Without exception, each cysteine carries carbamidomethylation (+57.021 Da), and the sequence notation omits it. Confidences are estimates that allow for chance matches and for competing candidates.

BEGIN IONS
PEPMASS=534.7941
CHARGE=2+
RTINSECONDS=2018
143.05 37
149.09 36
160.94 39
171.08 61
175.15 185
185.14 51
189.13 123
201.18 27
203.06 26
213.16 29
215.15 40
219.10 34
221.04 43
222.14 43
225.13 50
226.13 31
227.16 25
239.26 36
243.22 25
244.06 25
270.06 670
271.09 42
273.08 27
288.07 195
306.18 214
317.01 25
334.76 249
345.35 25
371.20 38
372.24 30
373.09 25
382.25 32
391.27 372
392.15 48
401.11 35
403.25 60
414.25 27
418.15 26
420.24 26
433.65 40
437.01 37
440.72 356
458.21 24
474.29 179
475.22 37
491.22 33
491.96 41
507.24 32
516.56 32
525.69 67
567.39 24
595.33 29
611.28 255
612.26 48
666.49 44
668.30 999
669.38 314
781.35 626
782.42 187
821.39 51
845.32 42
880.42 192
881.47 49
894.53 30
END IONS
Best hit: STVIGHALDR
Match confidence: near certain, 99%
PTMs: none | Precursor mass error: +1.2 ppm | Intensity explained: 80% | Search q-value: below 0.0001 | Protein's organism: Filifactor alocis | Observed mass: 1067.574 Da | Residues the ladder does not order: S1-T2, L8-D9
Fragment assignments: 668.30 [y6] | 270.06 [b3-18] | 781.35 [y7] | 391.27 [y7(2+)] | 440.72 [y8(2+)] | 669.38 [y6 13C] | 611.28 [y5] | 334.76 [y6(2+)] | 306.18 [y5(2+)] | 288.07 [b3] | 880.42 [y8] | 782.42 [y7 13C] | 175.15 [y1] | 474.29 [y4] | 189.13 [b2] | 171.08 [b2-18] | 403.25 [y3] | 881.47 [y8 13C] | 612.26 [y5 13C] | 666.49 [b7] | 475.22 [y4 13C] | 894.53 [b9] | 595.33 [b6] | 273.08 [y2-17] | 458.21 [b5]

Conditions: The analysed material came from Filifactor alocis. Sample conditions: material: cells; medium: fastidious anaerobe agar; time: 3 days; extract: tryptic digest (PreOmics iST). The peptides come from proteins digested with trypsin. Which instrument and fragmentation? Orbitrap Fusion and HCD. Fragment m/z values are accurate only to about 0.5.